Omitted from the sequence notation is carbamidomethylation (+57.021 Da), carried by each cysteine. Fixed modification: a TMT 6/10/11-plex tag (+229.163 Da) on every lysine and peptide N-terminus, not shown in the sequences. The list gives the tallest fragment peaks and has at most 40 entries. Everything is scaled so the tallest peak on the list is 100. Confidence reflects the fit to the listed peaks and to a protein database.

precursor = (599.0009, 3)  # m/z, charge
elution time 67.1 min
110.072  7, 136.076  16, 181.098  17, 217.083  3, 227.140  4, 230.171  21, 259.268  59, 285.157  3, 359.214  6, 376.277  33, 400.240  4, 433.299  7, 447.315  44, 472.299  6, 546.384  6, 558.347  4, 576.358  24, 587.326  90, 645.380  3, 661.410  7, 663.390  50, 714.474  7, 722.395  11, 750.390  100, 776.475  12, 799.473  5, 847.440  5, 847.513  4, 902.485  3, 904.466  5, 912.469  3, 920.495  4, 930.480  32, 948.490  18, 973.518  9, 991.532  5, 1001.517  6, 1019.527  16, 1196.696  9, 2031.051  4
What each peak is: y1 (376.277); y2 (447.315); y3 (576.358); y4 (663.390); y5 (776.475); y6 (847.513); b1 (359.214); b2 (472.299); b3 (587.326); b4 (750.390); b5 (847.440); b6 (948.490); b7 (1019.527); y3-18 (558.347); y4-18 (645.380); b6-18 (930.480); b7-18 (1001.517); a4 (722.395); a6 (920.495); a7 (991.532); internal SE (217.083); imm Y (136.076); tag ion (230.171)
Match: ELDYPTALSEAK
Confidence: 99%
Modifications: only the fixed ones
Formula: C75[13C]8H133N15[15N]2O26
Monoisotopic mass: 1793.9817 Da
Bonds covered: 11 of 11
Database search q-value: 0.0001
Measured neutral mass: 1793.981 Da
Order taken from the database: none

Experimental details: Species: Bacillus subtilis PY79. Conditions of this sample: strain: PY79; material: mature spores; extract: high pH reversed-phase peptide fraction; fraction: 3. Digestion enzyme: trypsin. Spectrometer: Orbitrap Fusion.